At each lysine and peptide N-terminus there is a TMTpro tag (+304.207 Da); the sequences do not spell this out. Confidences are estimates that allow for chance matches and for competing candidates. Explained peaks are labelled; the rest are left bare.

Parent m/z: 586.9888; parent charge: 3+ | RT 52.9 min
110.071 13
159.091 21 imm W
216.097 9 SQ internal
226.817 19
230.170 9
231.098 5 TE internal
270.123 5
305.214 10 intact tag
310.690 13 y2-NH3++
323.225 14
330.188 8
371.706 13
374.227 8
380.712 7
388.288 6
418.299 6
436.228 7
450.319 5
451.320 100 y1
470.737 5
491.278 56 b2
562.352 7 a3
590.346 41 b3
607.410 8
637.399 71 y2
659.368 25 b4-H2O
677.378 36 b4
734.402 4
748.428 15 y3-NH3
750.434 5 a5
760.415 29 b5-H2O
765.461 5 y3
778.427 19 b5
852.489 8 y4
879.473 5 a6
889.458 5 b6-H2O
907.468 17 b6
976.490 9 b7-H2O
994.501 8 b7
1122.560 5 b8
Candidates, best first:
* GEVSTESQWK: 0.99
Formula: C65[13C]14H125N15[15N]4O25
Error: +0.0 ppm
Cleavages seen: 8 of 9
Measured neutral mass: 1757.945 Da
Residues whose order the peaks leave open: G1-E2

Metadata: Digest: trypsin. Acquired on Orbitrap Fusion Lumos.